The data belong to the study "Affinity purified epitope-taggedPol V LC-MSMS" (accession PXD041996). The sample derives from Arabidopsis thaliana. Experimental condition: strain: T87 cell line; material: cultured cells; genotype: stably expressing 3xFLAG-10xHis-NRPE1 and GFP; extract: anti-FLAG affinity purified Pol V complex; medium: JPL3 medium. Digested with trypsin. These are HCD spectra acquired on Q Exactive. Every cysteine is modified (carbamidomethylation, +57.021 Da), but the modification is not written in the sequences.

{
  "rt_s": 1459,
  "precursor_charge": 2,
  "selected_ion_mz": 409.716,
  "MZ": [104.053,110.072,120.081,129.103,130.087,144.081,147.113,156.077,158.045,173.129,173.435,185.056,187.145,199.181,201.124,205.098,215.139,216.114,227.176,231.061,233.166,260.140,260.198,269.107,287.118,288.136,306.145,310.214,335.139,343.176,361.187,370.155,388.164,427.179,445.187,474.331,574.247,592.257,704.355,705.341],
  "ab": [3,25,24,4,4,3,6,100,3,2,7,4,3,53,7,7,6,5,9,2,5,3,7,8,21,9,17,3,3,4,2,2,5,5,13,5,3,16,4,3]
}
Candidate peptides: {"LLFGTMH": "very strong, 99%"}
PTMs: none
Elemental formula: C38H59N9O9S
Monoisotopic mass: 817.4156 Da
Matched intensity: 78%
Backbone bonds with an ion: 6 of 6
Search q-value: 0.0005
Observed mass: 817.417 Da
Order not fixed by the main ion series: none
Assigned peaks: 156.08 = y1, 199.18 = a2, 110.07 = H immonium, 120.08 = F immonium, 287.12 = y2, 306.15 = internal-FGT, 592.26 = y5, 445.19 = y4, 288.14 = internal-FGT-H2O, 227.18 = b2, 269.11 = y2-H2O, 205.10 = internal-FG, 388.16 = y3, 427.18 = y4-H2O, 104.05 = M immonium, 705.34 = y6, 574.25 = y5-H2O, 370.16 = y3-H2O